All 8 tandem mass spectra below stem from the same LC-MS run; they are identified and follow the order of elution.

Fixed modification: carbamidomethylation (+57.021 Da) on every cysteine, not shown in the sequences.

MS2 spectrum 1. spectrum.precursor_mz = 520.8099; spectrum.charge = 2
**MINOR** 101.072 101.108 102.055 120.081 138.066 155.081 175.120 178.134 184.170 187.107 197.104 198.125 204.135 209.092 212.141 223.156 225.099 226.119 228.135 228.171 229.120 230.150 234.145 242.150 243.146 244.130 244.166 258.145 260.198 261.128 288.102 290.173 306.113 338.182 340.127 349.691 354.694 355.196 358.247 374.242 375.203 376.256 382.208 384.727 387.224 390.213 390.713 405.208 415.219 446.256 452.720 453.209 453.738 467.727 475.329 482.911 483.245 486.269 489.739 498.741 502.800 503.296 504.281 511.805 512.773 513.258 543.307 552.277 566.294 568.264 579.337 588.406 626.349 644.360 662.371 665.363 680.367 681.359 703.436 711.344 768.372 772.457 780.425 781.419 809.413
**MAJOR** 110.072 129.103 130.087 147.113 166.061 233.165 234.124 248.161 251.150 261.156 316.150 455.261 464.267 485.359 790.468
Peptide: IHSDIVKTK
Probability: 99%
Modified residues: none | Calculated mass: 1039.6026 Da | Precursor error: +2.5 ppm | Share of listed intensity explained: 48% | Protein's organism: Homo sapiens
Peaks accounted for:
147.113,y(1)
248.161,y(2)
376.256,y(3)
475.329,y(4)
588.406,y(5)
703.436,y(6)
790.468,y(7)
464.267,y(8)^2
251.150,b(2)
338.182,b(3)
453.209,b(4)
566.294,b(5)
665.363,b(6)
129.103,y(1)-H2O
130.087,y(1)-NH3
230.150,y(2)-H2O
358.247,y(3)-H2O
772.457,y(7)-H2O
387.224,y(7)-NH3^2
455.261,y(8)-H2O^2
223.156,a(2)
511.805,parent-H2O^2
316.150,int. SDI
340.127,int. HSD
415.219,int. SDIV
101.108,Imm-K
110.072,Imm-H

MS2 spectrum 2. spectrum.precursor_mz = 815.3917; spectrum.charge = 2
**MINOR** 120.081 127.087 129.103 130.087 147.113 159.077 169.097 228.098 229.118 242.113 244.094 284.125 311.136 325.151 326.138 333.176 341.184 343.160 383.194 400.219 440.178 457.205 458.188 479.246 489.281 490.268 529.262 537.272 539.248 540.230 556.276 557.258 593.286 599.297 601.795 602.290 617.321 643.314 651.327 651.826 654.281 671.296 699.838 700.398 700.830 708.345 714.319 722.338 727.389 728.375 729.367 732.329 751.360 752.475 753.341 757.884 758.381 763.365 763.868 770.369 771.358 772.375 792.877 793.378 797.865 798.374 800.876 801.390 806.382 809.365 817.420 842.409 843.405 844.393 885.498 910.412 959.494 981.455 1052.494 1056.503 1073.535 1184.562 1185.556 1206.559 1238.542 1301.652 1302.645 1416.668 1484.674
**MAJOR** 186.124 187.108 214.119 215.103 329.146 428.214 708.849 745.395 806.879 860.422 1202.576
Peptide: DVNVENVN[Deamidated]QQRGEK
Probability: 90%
Modified residues: deamidation on N8 | Calculated mass: 1628.7754 Da | Precursor error: -4.0 ppm | Share of listed intensity explained: 77% | Protein's organism: Homo sapiens
Peaks accounted for:
147.113,y(1)
333.176,y(3)
489.281,y(4)
745.395,y(6)
860.422,y(7)
959.494,y(8)
1073.535,y(9)
537.272,y(9)^2
1202.576,y(10)
601.795,y(10)^2
1301.652,y(11)
651.327,y(11)^2
708.345,y(12)^2
757.884,y(13)^2
215.103,b(2)
329.146,b(3)
428.214,b(4)
557.258,b(5)
671.296,b(6)
770.369,b(7)
129.103,y(1)-H2O
130.087,y(1)-NH3
727.389,y(6)-H2O
728.375,y(6)-NH3
842.409,y(7)-H2O
843.405,y(7)-NH3
1056.503,y(9)-NH3
1184.562,y(10)-H2O
1185.556,y(10)-NH3
593.286,y(10)-NH3^2
699.838,y(12)-NH3^2
311.136,b(3)-H2O
539.248,b(5)-H2O
540.230,b(5)-NH3
654.281,b(6)-NH3
753.341,b(7)-NH3
187.108,a(2)
400.219,a(4)
529.262,a(5)
806.382,parent-H2O^2
806.879,parent-NH3^2
186.124,int. VN-CO
214.119,int. VN
229.118,int. VE
244.094,int. EN
325.151,int. NVE-H2O
343.160,int. NVE
457.205,int. NVEN
458.188,int. ENVN[Deamidated]
651.826,y(11)^2 13C
708.849,y(12)^2 13C
758.381,y(13)^2 13C
1302.645,y(11) 13C

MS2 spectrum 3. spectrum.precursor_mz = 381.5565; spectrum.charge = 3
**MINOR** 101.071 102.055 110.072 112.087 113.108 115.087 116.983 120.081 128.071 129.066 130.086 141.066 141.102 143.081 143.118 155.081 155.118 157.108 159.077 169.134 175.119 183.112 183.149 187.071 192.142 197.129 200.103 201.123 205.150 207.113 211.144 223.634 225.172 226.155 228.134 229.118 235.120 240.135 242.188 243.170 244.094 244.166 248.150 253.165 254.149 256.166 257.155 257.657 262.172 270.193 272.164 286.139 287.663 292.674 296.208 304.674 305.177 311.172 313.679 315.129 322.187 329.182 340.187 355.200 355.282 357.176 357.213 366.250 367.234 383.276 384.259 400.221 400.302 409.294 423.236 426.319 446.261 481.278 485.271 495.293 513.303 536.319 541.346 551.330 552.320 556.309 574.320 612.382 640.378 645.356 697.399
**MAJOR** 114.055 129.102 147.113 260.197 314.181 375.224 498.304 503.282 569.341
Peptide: RILDAAGAN[Deamidated]LK
Probability: 99%
Modified residues: deamidation on N9 | Calculated mass: 1141.6455 Da | Precursor error: +1.9 ppm | Share of listed intensity explained: 66% | Protein's organism: Homo sapiens
Peaks accounted for:
147.113,y(1)
260.197,y(2)
375.224,y(3)
446.261,y(4)
223.634,y(4)^2
503.282,y(5)
574.320,y(6)
287.663,y(6)^2
645.356,y(7)
270.193,b(2)
383.276,b(3)
192.142,b(3)^2
498.304,b(4)
569.341,b(5)
640.378,b(6)
697.399,b(7)
129.102,y(1)-H2O
130.086,y(1)-NH3
242.188,y(2)-H2O
243.170,y(2)-NH3
357.213,y(3)-H2O
485.271,y(10)-NH3^2
253.165,b(2)-NH3
366.250,b(3)-NH3
481.278,b(4)-NH3
551.330,b(5)-H2O
355.282,a(3)
541.346,a(5)
612.382,a(6)
101.071,int. AG-CO
115.087,int. AA-CO
129.066,int. AG
143.081,int. AA
159.077,int. DA-CO
187.071,int. DA
200.103,int. AAG
201.123,int. LD-CO
229.118,int. LD
244.094,int. GAN[Deamidated]
315.129,int. DAAG
357.176,int. GAN[Deamidated]L
112.087,Imm-R-NH3

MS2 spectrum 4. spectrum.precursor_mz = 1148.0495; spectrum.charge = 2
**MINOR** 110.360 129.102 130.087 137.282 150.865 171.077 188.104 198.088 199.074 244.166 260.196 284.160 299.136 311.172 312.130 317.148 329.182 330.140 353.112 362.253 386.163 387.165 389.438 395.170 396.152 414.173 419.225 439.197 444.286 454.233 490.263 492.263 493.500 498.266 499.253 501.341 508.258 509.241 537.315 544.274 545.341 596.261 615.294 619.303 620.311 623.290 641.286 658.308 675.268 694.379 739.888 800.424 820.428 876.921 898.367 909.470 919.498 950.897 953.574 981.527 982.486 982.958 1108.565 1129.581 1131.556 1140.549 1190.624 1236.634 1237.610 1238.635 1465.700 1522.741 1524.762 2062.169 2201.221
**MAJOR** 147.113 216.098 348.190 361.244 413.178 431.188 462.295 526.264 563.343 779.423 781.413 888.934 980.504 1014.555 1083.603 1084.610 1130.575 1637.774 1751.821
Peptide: NTNTINN[Deamidated]GTQQQAQSMTTTIK
Probability: 98%
Modified residues: deamidation on N7 | Calculated mass: 2294.0809 Da | Precursor error: +1.6 ppm | Share of listed intensity explained: 52% | Protein's organism: Homo sapiens
Peaks accounted for:
147.113,y(1)
260.196,y(2)
361.244,y(3)
462.295,y(4)
563.343,y(5)
694.379,y(6)
781.413,y(7)
909.470,y(8)
980.504,y(9)
1108.565,y(10)
1236.634,y(11)
1522.741,y(14)
1637.774,y(15)
1751.821,y(16)
216.098,b(2)
330.140,b(3)
431.188,b(4)
544.274,b(5)
658.308,b(6)
129.102,y(1)-H2O
130.087,y(1)-NH3
444.286,y(4)-H2O
198.088,b(2)-H2O
199.074,b(2)-NH3
312.130,b(3)-H2O
413.178,b(4)-H2O
526.264,b(5)-H2O
641.286,b(6)-NH3
188.104,a(2)
299.136,int. TNT-H2O
311.172,int. NTI-H2O
317.148,int. TNT
329.182,int. NTI

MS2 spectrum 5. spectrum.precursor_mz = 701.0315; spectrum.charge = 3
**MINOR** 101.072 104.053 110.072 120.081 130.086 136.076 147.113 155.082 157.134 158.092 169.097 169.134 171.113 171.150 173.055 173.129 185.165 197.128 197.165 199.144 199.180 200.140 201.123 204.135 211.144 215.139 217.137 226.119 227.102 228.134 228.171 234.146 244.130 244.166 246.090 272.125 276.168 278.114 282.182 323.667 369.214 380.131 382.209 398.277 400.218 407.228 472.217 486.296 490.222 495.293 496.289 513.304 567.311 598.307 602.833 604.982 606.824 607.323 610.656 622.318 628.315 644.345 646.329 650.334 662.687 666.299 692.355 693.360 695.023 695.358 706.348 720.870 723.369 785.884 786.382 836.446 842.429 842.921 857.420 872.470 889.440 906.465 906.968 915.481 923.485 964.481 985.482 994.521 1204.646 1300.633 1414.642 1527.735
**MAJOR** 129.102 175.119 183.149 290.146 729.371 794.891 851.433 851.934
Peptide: N[Deamidated]GVKIMGTSPLQIDRAEDR
Probability: 99%
Modified residues: deamidation on N1 | Calculated mass: 2100.0634 Da | Precursor error: +4.4 ppm | Share of listed intensity explained: 61% | Protein's organism: Homo sapiens
Peaks accounted for:
175.119,y(1)
290.146,y(2)
490.222,y(4)
646.329,y(5)
323.667,y(5)^2
606.824,y(10)^2
650.334,y(11)^2
729.371,y(13)^2
794.891,y(14)^2
851.433,y(15)^2
915.481,y(16)^2
610.656,y(16)^3
662.687,y(18)^3
173.055,b(2)
272.125,b(3)
400.218,b(4)
513.304,b(5)
644.345,b(6)
889.440,b(9)
906.465,b(17)^2
158.092,y(1)-NH3
472.217,y(4)-H2O
628.315,y(5)-H2O
857.420,y(7)-NH3
985.482,y(8)-NH3
598.307,y(10)-NH3^2
692.355,y(12)-NH3^2
785.884,y(14)-H2O^2
786.382,y(14)-NH3^2
842.429,y(15)-H2O^2
842.921,y(15)-NH3^2
906.968,y(16)-NH3^2
382.209,b(4)-H2O
495.293,b(5)-H2O
244.130,a(3)
695.023,parent-H2O^3
695.358,parent-NH3^3
183.149,int. PL-CO
211.144,int. PL
228.171,int. VK
398.277,int. GVKI
567.311,int. PLQID
101.072,Imm-Q
104.053,Imm-M
607.323,y(10)^2 13C
851.934,y(15)^2 13C

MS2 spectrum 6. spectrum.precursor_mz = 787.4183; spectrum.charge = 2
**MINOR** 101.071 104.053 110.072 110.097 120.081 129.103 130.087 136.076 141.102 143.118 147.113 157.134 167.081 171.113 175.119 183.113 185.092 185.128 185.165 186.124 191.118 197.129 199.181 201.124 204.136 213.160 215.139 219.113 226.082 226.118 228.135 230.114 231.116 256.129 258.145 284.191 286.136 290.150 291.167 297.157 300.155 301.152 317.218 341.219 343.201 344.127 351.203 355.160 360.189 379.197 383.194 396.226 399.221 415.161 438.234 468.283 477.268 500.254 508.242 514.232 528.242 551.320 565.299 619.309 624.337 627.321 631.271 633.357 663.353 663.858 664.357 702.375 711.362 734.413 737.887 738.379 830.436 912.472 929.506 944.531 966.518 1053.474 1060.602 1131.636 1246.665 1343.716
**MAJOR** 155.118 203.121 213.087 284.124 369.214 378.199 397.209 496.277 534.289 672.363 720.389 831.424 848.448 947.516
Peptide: VMPN[Deamidated]AIVQSVGVSSGK
Probability: 99%
Modified residues: deamidation on N4 | Calculated mass: 1572.8181 Da | Precursor error: +2.5 ppm | Share of listed intensity explained: 76% | Protein's organism: Homo sapiens
Peaks accounted for:
147.113,y(1)
204.136,y(2)
291.167,y(3)
378.199,y(4)
477.268,y(5)
534.289,y(6)
633.357,y(7)
720.389,y(8)
848.448,y(9)
947.516,y(10)
1060.602,y(11)
1131.636,y(12)
1246.665,y(13)
1343.716,y(14)
672.363,y(14)^2
737.887,y(15)^2
231.116,b(2)
514.232,b(5)
627.321,b(6)
129.103,y(1)-H2O
130.087,y(1)-NH3
186.124,y(2)-H2O
360.189,y(4)-H2O
702.375,y(8)-H2O
830.436,y(9)-H2O
831.424,y(9)-NH3
929.506,y(10)-H2O
663.353,y(14)-H2O^2
203.121,a(2)
157.134,int. AI-CO
185.092,int. PN[Deamidated]-CO
185.128,int. AI
185.165,int. IV-CO
213.087,int. PN[Deamidated]
213.160,int. IV
228.135,int. VQ
284.124,int. PN[Deamidated]A
300.155,int. N[Deamidated]AI
341.219,int. IVQ
344.127,int. MPN[Deamidated]
397.209,int. PN[Deamidated]AI
399.221,int. N[Deamidated]AIV
496.277,int. PN[Deamidated]AIV
624.337,int. PN[Deamidated]AIVQ
101.071,Imm-Q
104.053,Imm-M
663.858,y(14)-H2O^2 13C
664.357,y(14)-H2O^2 13C2

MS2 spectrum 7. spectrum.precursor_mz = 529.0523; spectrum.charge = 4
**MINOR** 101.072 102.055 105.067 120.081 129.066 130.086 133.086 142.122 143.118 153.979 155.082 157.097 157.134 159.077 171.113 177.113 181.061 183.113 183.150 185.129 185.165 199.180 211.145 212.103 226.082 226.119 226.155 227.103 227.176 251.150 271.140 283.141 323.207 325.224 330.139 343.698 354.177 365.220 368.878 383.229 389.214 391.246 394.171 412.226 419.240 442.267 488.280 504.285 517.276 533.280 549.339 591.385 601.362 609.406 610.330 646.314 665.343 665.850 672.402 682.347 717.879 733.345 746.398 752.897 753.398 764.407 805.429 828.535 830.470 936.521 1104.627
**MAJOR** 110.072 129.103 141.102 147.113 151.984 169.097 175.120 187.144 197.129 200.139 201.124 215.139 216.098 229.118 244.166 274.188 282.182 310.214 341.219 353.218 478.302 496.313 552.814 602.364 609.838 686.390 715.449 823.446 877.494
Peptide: ITIPALASQNPAIHPFTPPK
Probability: 99%
Modified residues: none | Calculated mass: 2112.1732 Da | Precursor error: +3.3 ppm | Share of listed intensity explained: 48% | Protein's organism: Homo sapiens
Peaks accounted for:
147.113,y(1)
244.166,y(2)
341.219,y(3)
171.113,y(3)^2
442.267,y(4)
686.390,y(6)
343.698,y(6)^2
823.446,y(7)
412.226,y(7)^2
504.285,y(9)^2
1104.627,y(10)
552.814,y(10)^2
368.878,y(10)^3
609.838,y(11)^2
752.897,y(14)^2
215.139,b(2)
496.313,b(5)
129.103,y(1)-H2O
130.086,y(1)-NH3
226.155,y(2)-H2O
323.207,y(3)-H2O
805.429,y(7)-H2O
197.129,b(2)-H2O
310.214,b(3)-H2O
478.302,b(5)-H2O
591.385,b(6)-H2O
187.144,a(2)
282.182,int. IPA
283.141,int. NPA
330.139,int. SQN
353.218,int. PALA
383.229,int. TIPA
419.240,int. PAIH
101.072,Imm-Q
110.072,Imm-H
120.081,Imm-F
753.398,y(14)^2 13C

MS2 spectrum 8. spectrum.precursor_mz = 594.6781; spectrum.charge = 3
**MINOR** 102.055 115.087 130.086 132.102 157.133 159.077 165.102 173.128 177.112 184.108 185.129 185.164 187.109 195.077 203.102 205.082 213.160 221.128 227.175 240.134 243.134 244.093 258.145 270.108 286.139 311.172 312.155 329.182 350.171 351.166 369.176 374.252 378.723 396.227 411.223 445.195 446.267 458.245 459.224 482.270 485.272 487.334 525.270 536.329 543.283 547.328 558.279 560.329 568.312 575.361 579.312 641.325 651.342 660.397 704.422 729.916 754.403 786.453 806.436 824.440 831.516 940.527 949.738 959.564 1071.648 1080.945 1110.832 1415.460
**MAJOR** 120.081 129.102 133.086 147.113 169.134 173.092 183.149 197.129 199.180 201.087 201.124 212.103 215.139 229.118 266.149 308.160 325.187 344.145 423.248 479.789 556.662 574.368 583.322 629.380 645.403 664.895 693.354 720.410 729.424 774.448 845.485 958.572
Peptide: NPIEASVLLAEASLARK
Probability: 99%
Modified residues: none | Calculated mass: 1781.0047 Da | Precursor error: +4.4 ppm | Share of listed intensity explained: 61% | Protein's organism: Homo sapiens
Peaks accounted for:
147.113,y(1)
374.252,y(3)
487.334,y(4)
574.368,y(5)
645.403,y(6)
774.448,y(7)
845.485,y(8)
423.248,y(8)^2
958.572,y(9)
479.789,y(9)^2
1071.648,y(10)
536.329,y(10)^2
629.380,y(12)^2
664.895,y(13)^2
729.424,y(14)^2
556.662,y(16)^3
212.103,b(2)
325.187,b(3)
525.270,b(5)
129.102,y(1)-H2O
130.086,y(1)-NH3
378.723,y(7)-H2O^2
720.410,y(14)-H2O^2
195.077,b(2)-NH3
308.160,b(3)-NH3
693.354,b(7)-H2O
806.436,b(8)-H2O
184.108,a(2)
157.133,int. LA-CO
159.077,int. AS
173.092,int. EA-CO
173.128,int. SL-CO
185.129,int. LA
185.164,int. VL-CO
187.109,int. SV
199.180,int. LL-CO
201.087,int. EA
201.124,int. SL
213.160,int. VL
215.139,int. IE-CO
227.175,int. LL
240.134,int. ASV-H2O
243.134,int. IE
258.145,int. ASV
411.223,int. PIEA
102.055,Imm-E

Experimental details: The biological material was derived from Homo sapiens. The sample: method: Q Exactive, LC-MS/MS. Digestion was done with trypsin. Note that fragmentation was by HCD.